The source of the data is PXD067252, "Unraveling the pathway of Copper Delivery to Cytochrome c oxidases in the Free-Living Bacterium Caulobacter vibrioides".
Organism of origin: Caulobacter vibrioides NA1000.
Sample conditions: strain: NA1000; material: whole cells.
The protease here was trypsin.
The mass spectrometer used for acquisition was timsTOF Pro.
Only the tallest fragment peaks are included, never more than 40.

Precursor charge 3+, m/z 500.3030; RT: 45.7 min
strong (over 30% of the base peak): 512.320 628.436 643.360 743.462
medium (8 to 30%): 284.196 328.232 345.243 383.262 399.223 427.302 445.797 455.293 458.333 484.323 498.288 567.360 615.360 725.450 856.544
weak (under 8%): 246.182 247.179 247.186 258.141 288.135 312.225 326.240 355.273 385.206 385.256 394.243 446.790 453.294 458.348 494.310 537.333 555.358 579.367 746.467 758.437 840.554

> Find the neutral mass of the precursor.
Using (m/z − 1.00728) × 3, the mass is 1497.887 Da.

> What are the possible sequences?
KGGIVGMLDGLLVVK, 0.99

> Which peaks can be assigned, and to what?
246.18 is y(2) +VK | 345.24 is y(3) +V | 458.33 is y(4) +L | 628.44 is y(6) +GL | 743.46 is y(7) +D | 856.54 is y(8) +L | 455.29 is b(5) | 512.32 is b(6) +G | 643.36 is b(7) +M | 725.45 is y(7)-H2O | 427.30 is a(5) | 484.32 is a(6) | 615.36 is a(7) | 494.31 is parent-H2O+++ | 284.20 is internal GLL | 288.14 is internal VGM | 312.23 is internal LVV | 326.24 is internal LLV | 383.26 is internal GLLV | 399.22 is internal LDGL

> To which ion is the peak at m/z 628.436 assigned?
At m/z 628.436: y(6), corresponding to the last 6 residues (GLLVVK), charge 1+.

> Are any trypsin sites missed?
Yes; the enzyme missed 1, after K1.